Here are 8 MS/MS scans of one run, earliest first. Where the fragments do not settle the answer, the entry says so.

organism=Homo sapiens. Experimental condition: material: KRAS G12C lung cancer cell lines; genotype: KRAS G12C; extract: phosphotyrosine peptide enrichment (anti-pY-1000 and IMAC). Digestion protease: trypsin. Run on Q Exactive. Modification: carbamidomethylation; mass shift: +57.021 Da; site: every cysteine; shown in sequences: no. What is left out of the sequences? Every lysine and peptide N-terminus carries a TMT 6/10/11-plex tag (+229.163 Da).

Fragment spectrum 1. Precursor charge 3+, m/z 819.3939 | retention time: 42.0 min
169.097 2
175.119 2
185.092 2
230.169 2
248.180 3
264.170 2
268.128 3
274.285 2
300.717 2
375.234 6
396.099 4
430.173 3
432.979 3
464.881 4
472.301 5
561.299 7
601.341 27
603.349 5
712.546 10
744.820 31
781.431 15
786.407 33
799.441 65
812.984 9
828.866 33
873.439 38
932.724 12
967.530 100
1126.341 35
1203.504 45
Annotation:
169.097  int PA
175.119  y1
185.092  int PS
230.169  tag ion
375.234  y3
472.301  b2
561.299  y5
601.341  b3
744.820  y13++
781.431  b5-H2O
786.407  y7
799.441  b5
828.866  y15++
873.439  y8
967.530  b7
1203.504  y10
Interpretation: LEEPTPAPSTSY(+79.97)SPQADSLR isolated at M+1, 0.85; LEEPTPAPST(+79.97)SYSPQADSLR isolated at M+1, 0.05
Intensity explained: 81%
Order not fixed by the main ion series: L1-E2, P4-T5, P6-A7, P8-T10, S11-Y12, P14-Q15, A16-D17, S18-L19

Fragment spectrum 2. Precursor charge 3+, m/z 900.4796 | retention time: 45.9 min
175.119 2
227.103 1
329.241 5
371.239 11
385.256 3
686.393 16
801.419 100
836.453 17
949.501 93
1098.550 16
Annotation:
175.119  y1
227.103  int PE
329.241  b1
371.239  y3
686.393  b4
801.419  b5
836.453  y13++
949.501  y15++
1098.550  b8
Interpretation: VIEDDPEAVY(+79.97)TTTGGKIPVR isolated at M+1, 0.80

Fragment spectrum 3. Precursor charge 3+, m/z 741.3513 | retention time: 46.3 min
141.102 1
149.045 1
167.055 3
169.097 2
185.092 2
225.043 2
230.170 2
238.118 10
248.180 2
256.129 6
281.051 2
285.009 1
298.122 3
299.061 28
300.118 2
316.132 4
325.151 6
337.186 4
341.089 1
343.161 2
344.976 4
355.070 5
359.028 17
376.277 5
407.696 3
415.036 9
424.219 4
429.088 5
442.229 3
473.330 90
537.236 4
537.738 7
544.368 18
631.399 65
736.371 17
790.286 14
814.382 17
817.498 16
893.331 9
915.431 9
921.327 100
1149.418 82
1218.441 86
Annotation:
141.102  int PA-CO
169.097  int PA
185.092  int SP
230.170  tag ion
238.118  int SPA-H2O
256.129  int SPA
298.122  int PMS-H2O
316.132  int PMS
343.161  int SPAS
376.277  y1
442.229  int PASVS
473.330  y2
544.368  y3
631.399  y4
790.286  b4
817.498  y6
893.331  a5
921.327  b5
1149.418  b7
1218.441  b8-H2O
Interpretation: SDDY(+79.97)MPMSPASVSAPK isolated at M+1, 0.95
Intensity explained: 77%
Order not fixed by the main ion series: S1-Y4, P6-M7, S8-A10, S11-V12

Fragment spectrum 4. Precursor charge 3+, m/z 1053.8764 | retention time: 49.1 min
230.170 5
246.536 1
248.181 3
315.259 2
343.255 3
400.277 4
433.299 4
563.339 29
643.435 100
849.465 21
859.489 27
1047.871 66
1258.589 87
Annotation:
230.170  tag ion
315.259  a1
343.255  b1
400.277  b2
433.299  y2
563.339  b3
643.435  y4
859.489  b6
Interpretation: LGYPQAPPSGLERTPYEAY(+79.97)DPIGK isolated at M+2, 0.35; LGYPQAPPSGLERTPY(+79.97)EAYDPIGK isolated at M+2, 0.35; LGYPQAPPSGLERT(+79.97)PYEAYDPIGK isolated at M+2, 0.15

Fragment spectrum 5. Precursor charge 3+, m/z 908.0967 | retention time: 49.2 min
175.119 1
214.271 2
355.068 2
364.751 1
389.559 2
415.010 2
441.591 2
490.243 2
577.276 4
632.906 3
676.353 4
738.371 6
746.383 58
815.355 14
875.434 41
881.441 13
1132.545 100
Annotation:
175.119  y1
490.243  y4
577.276  y5
676.353  b9++
746.383  b11-H3PO4++
815.355  b4
1132.545  y10
Interpretation: Y(+79.97)ENVPLIGRAS(+79.97)PPPTYSPSMR isolated at M+1, 0.90
Intensity explained: 71%
Order not fixed by the main ion series: Y1-V4, P5-R9, A10-S11, P12-Y16, P18-M20

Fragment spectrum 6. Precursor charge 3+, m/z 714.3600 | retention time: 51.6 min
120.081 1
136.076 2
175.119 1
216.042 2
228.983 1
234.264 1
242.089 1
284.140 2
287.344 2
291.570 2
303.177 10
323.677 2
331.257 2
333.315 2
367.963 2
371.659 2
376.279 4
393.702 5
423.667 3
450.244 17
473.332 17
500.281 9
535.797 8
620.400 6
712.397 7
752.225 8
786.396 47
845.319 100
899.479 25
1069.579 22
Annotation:
136.076  immonium Y
175.119  y1
216.042  immonium Y(ph)
303.177  y2
786.396  b5
845.319  y6
899.479  b6
1069.579  b8
Interpretation: GQENQLVALIPY(+79.97)SDQR isolated at M+1, 0.85
Intensity explained: 67%
Order not fixed by the main ion series: G1-Q5, V7-A8, P11-D14

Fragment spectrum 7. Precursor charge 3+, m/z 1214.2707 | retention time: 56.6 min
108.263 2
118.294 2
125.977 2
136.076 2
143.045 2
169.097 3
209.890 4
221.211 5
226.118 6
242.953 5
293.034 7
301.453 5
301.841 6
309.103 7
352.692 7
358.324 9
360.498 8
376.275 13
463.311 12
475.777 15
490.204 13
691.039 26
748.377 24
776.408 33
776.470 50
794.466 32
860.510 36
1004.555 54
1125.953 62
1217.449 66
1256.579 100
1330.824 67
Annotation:
136.076  immonium Y
226.118  int PAG
376.275  y1
463.311  y2
490.204  int NFNN
776.470  y5
1004.555  y7
1256.579  b8
Interpretation: VITNQY(+79.97)NNPAGLYSSENISNFNNALESK isolated at M+1, 0.60

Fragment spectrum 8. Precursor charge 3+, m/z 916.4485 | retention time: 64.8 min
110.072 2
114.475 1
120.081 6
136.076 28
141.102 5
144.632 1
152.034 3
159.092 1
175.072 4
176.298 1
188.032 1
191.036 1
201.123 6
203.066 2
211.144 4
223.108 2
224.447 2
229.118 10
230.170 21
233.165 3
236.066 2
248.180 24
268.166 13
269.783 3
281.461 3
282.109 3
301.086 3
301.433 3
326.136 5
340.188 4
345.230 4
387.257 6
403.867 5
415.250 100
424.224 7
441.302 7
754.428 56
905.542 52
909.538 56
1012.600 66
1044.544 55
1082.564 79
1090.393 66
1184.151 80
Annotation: no ion series assigned
Interpretation: no confident match